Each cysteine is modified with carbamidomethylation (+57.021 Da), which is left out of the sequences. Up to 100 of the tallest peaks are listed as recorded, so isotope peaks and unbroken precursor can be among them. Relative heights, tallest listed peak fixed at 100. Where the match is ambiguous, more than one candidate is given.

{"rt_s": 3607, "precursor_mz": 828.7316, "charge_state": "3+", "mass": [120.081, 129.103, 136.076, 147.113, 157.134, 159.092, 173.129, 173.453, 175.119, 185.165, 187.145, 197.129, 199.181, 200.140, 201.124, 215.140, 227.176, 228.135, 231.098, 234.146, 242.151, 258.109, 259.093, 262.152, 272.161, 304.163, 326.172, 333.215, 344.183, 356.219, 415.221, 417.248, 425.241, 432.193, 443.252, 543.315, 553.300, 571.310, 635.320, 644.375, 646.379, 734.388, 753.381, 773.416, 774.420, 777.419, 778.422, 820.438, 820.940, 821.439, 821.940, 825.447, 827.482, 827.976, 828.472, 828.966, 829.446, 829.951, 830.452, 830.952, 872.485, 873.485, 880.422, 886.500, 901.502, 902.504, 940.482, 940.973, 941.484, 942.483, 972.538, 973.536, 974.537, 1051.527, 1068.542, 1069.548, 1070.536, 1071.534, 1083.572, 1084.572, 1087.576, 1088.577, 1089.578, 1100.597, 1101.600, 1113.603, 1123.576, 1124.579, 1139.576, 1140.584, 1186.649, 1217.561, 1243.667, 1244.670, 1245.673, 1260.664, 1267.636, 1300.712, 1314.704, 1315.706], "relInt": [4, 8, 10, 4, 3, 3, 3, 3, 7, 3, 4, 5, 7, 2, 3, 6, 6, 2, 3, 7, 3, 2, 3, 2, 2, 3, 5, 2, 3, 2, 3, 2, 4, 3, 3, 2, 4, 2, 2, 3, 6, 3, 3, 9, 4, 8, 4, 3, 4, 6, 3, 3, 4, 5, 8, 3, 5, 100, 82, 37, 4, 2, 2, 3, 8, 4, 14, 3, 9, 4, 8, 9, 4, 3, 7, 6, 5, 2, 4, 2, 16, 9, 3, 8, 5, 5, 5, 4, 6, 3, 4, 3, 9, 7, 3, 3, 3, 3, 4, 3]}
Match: EEN[Deamidated]GKVLTSEEQAQYMAELVSK 0.90
Elemental formula: C105H170N26O41S
Precursor error: -0.3 ppm
Matched intensity: 18%
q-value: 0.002
Precursor neutral mass: 2483.173 Da
Order not fixed by the main ion series: N3-E11, A17-L19
What each peak is:
129.103: y(1)-H2O
136.076: immonium Y
147.113: y(1)
215.140: y(4)-NH3++
231.098: a(2)
234.146: y(2)
259.093: b(2)
333.215: y(3)
646.379: y(6)
753.381: b(7)-H2O
777.419: y(7)
778.422: y(7) isotope
940.482: y(8)
941.484: y(8) isotope
942.483: y(8) 2nd isotope
1068.542: y(9)
1069.548: y(9) isotope
1139.576: y(10)
1140.584: y(10) isotope
1217.561: b(11)
1267.636: y(11)

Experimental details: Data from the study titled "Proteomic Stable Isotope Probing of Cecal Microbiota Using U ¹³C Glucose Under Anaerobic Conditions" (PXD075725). Proteins were proteolysed with trypsin. Mass spectrometer Orbitrap Fusion Lumos, fragmentation HCD.